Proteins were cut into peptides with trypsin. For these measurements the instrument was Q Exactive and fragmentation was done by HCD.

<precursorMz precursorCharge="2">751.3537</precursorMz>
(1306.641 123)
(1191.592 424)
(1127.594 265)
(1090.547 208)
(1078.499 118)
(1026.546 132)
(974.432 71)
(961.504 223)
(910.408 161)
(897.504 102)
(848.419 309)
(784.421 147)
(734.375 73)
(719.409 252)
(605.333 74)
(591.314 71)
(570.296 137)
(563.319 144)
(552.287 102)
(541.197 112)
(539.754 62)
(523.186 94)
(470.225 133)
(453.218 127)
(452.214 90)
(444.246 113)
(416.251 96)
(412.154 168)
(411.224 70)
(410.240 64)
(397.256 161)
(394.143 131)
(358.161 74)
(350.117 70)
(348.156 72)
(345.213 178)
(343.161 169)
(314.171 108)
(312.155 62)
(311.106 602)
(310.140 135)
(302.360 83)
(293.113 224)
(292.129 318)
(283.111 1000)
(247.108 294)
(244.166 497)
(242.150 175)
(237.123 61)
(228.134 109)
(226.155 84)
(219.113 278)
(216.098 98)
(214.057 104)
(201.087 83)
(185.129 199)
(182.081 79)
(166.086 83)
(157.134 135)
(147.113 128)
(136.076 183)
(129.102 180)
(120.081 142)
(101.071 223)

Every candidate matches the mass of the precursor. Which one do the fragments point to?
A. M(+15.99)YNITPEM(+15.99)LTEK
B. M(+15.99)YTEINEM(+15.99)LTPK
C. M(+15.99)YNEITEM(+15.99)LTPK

B

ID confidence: 0.99
Ion assignments: 129.102 -> y1-H2O, 136.076 -> immonium Y, 147.113 -> y1, 226.155 -> y2-H2O, 228.134 -> IN internal, 244.166 -> y2, 247.108 -> b2-CH4SO, 283.111 -> a2, 311.106 -> b2, 345.213 -> y3, 348.156 -> b3-CH4SO, 394.143 -> b3-H2O, 412.154 -> b3, 523.186 -> b4-H2O, 541.197 -> b4, 605.333 -> y5, 734.375 -> y6, 784.421 -> y7-CH4SO, 848.419 -> y7, 897.504 -> y8-CH4SO, 961.504 -> y8, 1026.546 -> y9-CH4SO, 1090.547 -> y9, 1127.594 -> y10-CH4SO, 1191.592 -> y10